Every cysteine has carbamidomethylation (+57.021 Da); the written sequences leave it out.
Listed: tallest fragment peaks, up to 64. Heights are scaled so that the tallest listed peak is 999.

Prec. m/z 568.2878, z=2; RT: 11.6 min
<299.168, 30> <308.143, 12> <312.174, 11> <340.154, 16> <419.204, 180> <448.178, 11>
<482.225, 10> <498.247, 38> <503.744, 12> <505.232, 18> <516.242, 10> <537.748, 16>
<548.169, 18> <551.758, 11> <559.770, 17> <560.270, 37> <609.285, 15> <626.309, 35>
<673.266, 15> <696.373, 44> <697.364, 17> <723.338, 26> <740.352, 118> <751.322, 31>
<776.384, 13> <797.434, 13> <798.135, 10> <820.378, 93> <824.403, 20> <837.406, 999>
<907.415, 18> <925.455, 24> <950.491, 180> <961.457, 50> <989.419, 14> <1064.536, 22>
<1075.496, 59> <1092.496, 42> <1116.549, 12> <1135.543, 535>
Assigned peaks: y2+ +HR 312.174 | y3+ +W 498.247 | y4+ +Q 626.309 | y5+ +N 740.352 | y6+ +P 837.406 | y6++ 419.204 | y7+ +L 950.491 | y8+ +N 1064.536 | b3+ +ANL 299.168 | b7+ 824.403 | b8+ +H 961.457 | y4-NH3+ 609.285 | y5-NH3+ 723.338 | y6-NH3+ 820.378 | parent-NH3++ 559.770
Peptide: ANLPNQWHR
Confidence: very high, 99%
Mods: none; Formula: C50H74N18O13; Precursor error: -6.4 ppm; Explained intensity: 64%; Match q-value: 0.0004; Species: Periconia digitata; Observed mass: 1134.561 Da; Cleavage: one end was not made by the enzyme

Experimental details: The biological source of the sample is Periconia digitata. Experimental condition: strain: Y3 (CNCM I-4278); material: mycelium. Cleavage enzyme: trypsin. Run on timsTOF Pro.